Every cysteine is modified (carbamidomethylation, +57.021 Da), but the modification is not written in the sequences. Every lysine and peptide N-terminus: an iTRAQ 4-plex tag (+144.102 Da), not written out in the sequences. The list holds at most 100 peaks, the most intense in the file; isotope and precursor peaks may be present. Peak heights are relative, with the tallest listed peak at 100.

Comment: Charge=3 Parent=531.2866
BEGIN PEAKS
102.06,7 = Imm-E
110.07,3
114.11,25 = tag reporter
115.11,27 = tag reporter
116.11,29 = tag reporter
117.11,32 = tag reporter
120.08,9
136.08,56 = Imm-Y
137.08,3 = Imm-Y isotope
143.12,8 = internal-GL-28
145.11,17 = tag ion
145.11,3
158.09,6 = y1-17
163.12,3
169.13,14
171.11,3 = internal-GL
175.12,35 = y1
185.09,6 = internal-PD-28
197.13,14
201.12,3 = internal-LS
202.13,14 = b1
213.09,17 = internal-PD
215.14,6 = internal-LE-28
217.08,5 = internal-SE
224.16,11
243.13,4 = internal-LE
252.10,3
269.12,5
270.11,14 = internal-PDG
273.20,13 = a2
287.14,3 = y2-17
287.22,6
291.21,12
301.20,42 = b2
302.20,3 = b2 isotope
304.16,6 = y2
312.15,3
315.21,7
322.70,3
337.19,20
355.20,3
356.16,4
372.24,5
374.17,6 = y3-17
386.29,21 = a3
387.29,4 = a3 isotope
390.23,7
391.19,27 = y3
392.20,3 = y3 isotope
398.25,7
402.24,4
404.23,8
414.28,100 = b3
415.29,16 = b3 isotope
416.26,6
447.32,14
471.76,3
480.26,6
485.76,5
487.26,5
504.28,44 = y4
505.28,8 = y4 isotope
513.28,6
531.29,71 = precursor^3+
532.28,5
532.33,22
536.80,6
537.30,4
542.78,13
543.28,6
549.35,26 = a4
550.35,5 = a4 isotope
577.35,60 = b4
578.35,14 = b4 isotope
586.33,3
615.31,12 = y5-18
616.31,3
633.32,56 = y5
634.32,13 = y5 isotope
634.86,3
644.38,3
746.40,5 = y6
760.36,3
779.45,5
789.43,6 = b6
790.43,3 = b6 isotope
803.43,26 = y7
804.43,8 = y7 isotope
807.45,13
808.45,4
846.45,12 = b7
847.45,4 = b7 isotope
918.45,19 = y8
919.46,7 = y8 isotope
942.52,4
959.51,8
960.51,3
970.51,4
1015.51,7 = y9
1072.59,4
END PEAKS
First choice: GVLYPDGLELSER
P(correct): 99%
Formula: C68[13C]3H114N17[15N]O23 | Calculated mass: 1590.8375 Da | Error: +0.3 ppm | Species: Mus musculus | Measured neutral mass: 1590.838 Da

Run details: Taxon: Mus musculus. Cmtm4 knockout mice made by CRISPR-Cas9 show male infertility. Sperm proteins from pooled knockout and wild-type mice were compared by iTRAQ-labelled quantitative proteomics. Conditions of this sample: material: sperm; itraq mix: Cmtm4 knockout and wild type. Digestion protease: trypsin. Source instrument: Q Exactive.